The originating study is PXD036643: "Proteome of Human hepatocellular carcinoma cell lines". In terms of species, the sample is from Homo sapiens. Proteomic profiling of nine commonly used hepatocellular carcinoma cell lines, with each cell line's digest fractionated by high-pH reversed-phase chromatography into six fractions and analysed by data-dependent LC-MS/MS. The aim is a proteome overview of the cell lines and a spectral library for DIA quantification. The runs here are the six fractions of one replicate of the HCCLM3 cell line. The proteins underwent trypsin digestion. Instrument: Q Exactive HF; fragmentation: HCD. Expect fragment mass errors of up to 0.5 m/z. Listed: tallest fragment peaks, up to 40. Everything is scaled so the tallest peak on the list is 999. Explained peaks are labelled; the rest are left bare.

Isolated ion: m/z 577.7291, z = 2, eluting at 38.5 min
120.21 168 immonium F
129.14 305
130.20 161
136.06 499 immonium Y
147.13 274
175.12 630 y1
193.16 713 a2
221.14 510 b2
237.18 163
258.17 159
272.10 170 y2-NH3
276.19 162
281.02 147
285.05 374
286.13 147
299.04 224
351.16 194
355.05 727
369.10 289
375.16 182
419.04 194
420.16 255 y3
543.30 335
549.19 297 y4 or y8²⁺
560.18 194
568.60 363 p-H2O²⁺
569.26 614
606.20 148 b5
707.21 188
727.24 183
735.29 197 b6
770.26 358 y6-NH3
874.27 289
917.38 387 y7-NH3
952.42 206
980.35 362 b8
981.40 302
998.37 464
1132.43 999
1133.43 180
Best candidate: GYFSEEMNR, carrying a sodium ion in place of a proton (+21.982 Da) at an undetermined site
Reliability: 0.90
From protein: Plectin (PLEC, Q15149) | Location: 3629-3637